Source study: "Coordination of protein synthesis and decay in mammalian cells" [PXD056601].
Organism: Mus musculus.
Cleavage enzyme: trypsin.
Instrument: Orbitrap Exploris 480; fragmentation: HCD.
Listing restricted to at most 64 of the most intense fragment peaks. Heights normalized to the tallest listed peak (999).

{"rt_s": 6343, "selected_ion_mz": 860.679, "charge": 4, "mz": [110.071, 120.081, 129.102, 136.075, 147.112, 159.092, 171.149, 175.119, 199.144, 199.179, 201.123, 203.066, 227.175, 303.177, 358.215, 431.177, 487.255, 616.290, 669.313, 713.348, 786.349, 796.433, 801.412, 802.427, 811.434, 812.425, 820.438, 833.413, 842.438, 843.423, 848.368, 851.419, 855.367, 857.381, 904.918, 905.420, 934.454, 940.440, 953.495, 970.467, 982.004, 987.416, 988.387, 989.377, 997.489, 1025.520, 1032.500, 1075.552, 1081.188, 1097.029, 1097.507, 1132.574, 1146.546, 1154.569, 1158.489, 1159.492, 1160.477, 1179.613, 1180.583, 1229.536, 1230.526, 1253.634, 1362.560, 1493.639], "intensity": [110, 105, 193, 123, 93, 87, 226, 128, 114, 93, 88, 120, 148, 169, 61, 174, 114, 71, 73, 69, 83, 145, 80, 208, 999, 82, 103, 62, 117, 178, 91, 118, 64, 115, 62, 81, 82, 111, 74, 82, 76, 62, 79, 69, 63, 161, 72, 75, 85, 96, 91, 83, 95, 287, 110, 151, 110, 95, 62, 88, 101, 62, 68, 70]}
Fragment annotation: 171.149 -> a(2); 303.177 -> y(2); 175.119 -> y(1); 857.381 -> y(8); 199.144 -> b(2); 940.440 -> y(17)²⁺; 110.071 -> imm. H; 120.081 -> imm. F; 1097.029 -> y(20)²⁺; 1146.546 -> y(21)²⁺; 848.368 -> y(15)²⁺; 1081.188 -> y(31)³⁺; 786.349 -> y(7); 970.467 -> y(9); 905.420 -> y(16)²⁺ 13C; 1032.500 -> y(19)²⁺; 904.918 -> y(16)²⁺
Possible peptides:
  VVGTVGQHAGELVEALALSHC[+57.0215]GHFLASSGHDQR	0.90
Mods: carbamidomethylation on C21
Formula: C147H231N47O47S
Monoisotopic mass: 3438.6851 Da
Bond coverage: 12 of 32
Protein: Wdr55 protein (Wdr55, Q91X61)
Organism: Mus musculus